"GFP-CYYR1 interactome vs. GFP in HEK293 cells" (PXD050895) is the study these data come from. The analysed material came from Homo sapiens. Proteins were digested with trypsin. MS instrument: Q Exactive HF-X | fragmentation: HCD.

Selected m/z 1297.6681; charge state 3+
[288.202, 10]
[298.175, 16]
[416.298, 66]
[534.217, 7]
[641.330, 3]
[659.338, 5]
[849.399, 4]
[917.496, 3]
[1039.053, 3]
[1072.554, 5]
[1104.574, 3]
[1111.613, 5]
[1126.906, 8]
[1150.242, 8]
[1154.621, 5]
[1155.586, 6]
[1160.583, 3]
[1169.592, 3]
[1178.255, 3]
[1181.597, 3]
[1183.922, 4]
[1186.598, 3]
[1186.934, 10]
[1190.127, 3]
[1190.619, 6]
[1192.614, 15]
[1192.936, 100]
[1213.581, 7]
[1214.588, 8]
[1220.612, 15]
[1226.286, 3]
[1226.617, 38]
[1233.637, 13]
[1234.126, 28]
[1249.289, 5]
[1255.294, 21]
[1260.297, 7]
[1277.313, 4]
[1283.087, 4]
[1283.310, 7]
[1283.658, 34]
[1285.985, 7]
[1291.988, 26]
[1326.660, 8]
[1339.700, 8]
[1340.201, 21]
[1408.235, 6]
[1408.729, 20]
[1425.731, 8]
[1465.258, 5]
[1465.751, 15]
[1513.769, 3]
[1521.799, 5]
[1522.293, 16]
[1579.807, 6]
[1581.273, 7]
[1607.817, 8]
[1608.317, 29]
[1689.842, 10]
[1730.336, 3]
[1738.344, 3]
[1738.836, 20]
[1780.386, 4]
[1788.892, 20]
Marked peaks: y3 416.30, y10 1111.61, y22++ 1190.13, y23++ 1233.64, y25++ 1339.70, y26++ 1408.24, y27++ 1465.26, y28++ 1521.80, y30++ 1607.82, y34+++ 1226.29, b8 849.40, b11 1213.58, b12 1326.66, b13 1425.73, b33++ 1738.34, y22-NH3++ 1181.60, b3-H2O 298.18, b6-H2O 659.34, b13-NH3 1408.73, b30-NH3++ 1579.81, precursor-NH3+++ 1291.99, int. PTYGD 534.22, y22++ iso1 1190.62, b11 iso1 1214.59, y25++ iso1 1340.20, y27++ iso1 1465.75, y28++ iso1 1522.29
First choice: LTTPTYGDLNHLVSATMSGVTTCLRFPGQLNADLRK
Estimated confidence: highly likely, 90%
Could also be: none
PTMs: none
Theoretical neutral mass: 3889.9819 Da
Explained intensity: 39%
Bond coverage: 11 of 35
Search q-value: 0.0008